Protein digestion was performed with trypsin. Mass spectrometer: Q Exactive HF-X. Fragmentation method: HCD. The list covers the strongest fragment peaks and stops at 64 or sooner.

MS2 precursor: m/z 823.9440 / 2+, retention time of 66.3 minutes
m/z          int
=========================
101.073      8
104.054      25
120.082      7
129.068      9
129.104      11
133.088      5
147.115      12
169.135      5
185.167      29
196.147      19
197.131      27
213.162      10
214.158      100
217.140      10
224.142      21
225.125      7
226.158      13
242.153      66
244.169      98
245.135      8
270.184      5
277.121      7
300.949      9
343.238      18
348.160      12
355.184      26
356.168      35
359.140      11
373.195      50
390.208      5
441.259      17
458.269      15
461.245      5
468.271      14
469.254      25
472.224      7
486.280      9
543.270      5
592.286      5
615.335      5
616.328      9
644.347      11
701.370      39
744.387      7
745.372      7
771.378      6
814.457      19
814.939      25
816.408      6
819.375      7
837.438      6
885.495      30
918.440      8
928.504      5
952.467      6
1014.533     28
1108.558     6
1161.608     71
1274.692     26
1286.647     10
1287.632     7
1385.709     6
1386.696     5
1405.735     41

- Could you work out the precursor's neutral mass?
  1645.873 Da, found by subtracting 1.00728 from the m/z and multiplying the difference by 2.

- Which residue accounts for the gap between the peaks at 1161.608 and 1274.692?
  The residue matching the gap of 113.084 is leucine or isoleucine (L/I), residue mass 113.084.

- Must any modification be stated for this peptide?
  No reportable modification.

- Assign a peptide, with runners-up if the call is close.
  QIMIFEALGWDVPK
Confidence: 99%
Could also be: none found

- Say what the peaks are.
  147.115 (y1), 244.169 (y2), 343.238 (y3), 458.269 (y4), 644.347 (y5), 701.370 (y6), 814.457 (y7), 885.495 (y8), 1014.533 (y9), 1161.608 (y10), 1274.692 (y11), 1405.735 (y12), 242.153 (b2), 373.195 (b3), 486.280 (b4), 129.104 (y1-H2O), 226.158 (y2-H2O), 224.142 (b2-H2O), 225.125 (b2-NH3), 355.184 (b3-H2O), 356.168 (b3-NH3), 468.271 (b4-H2O), 469.254 (b4-NH3), 615.335 (b5-H2O), 616.328 (b5-NH3), 744.387 (b6-H2O), 745.372 (b6-NH3), 816.408 (b7-NH3), 928.504 (b8-H2O), 1286.647 (b11-H2O), 1287.632 (b11-NH3), 1385.709 (b12-H2O), 1386.696 (b12-NH3), 101.073 (a1), 214.158 (a2), 814.939 (precursor-H2O²⁺), 169.135 (internal VP-CO), 197.131 (internal VP), 217.140 (internal IM-CO), 245.135 (internal IM), 277.121 (internal FE), 348.160 (internal FEA), 359.140 (internal GWD), 390.208 (internal IFE), 461.245 (internal IFEA), 472.224 (internal LGWD), 104.054 (immonium M), 120.082 (immonium F)

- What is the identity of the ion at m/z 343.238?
  Peak at m/z 343.238, assigned y3: the last 3 residues (VPK), charge 1+.

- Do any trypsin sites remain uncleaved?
  It has none.